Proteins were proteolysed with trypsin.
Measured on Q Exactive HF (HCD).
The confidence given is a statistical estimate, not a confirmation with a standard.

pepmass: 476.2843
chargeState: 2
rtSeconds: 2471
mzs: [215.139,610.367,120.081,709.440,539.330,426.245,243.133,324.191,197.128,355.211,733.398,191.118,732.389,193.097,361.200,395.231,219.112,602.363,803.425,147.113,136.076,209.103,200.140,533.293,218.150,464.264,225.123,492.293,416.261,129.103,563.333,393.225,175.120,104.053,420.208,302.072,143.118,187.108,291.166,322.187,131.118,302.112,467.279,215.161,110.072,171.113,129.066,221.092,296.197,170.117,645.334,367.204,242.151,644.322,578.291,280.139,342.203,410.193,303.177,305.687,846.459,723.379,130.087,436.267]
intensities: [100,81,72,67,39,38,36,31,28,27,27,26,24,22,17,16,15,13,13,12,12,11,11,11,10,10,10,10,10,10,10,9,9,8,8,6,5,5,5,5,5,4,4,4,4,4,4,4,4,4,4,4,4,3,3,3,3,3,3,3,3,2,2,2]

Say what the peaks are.
147.113 -> y_1, 218.150 -> y_2, 355.211 -> y_3, 426.245 -> y_4, 539.330 -> y_5, 610.367 -> y_6, 305.687 -> y_6^2+, 709.440 -> y_7, 243.133 -> b_2, 342.203 -> b_3, 129.103 -> y_1-H2O, 130.087 -> y_1-NH3, 200.140 -> y_2-H2O, 225.123 -> b_2-H2O, 324.191 -> b_3-H2O, 395.231 -> b_4-H2O, 215.139 -> a_2, 467.279 -> p-H2O^2+, 143.118 -> int(VA-CO), 171.113 -> int(VA), 209.103 -> int(AH), 280.139 -> int(AHA), 322.187 -> int(LAH), 393.225 -> int(ALAH), 110.072 -> imm(H)

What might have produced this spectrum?
EIVALAHAK (99%)

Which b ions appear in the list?
b2 and b3.

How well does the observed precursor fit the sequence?
Calc. m/z 476.2847, error -0.9 ppm.

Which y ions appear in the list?
y1, y2, y3, y4, y5, y6 and y7.

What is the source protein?
Fructose-1,6-bisphosphate aldolase, class II (BSQ50_07790, A0A3S6R1L5, Liquorilactobacillus nagelii), residues 121 to 129; number of other genes with the same peptide: 1.